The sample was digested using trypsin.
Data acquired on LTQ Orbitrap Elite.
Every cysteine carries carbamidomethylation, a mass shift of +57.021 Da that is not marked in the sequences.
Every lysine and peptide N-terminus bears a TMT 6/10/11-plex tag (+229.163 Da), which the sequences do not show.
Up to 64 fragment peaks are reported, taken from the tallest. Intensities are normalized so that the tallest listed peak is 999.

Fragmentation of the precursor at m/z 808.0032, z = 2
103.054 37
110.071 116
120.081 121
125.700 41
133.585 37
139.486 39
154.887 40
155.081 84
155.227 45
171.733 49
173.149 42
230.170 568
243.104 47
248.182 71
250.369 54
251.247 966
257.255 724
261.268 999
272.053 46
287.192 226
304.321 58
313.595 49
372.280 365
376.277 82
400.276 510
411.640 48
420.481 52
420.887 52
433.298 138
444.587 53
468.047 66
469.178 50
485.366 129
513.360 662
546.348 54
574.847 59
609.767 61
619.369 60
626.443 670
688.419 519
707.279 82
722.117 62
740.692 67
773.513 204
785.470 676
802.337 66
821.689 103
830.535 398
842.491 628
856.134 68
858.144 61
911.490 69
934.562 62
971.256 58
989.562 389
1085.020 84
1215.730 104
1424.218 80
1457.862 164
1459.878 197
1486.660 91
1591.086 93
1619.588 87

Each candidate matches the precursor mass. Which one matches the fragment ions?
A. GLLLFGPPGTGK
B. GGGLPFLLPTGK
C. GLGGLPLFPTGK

(A)

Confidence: 99%
Identified fragments: 376.277: y1 | 433.298: y2 | 688.419: y5 | 785.470: y6 | 842.491: y7 | 989.562: y8 | 1215.730: y10 | 287.192: b1 | 400.276: b2 | 513.360: b3 | 626.443: b4 | 773.513: b5 | 830.535: b6 | 372.280: a2 | 485.366: a3 | 155.081: internal GP | 120.081: imm(F) | 230.170: cleaved tag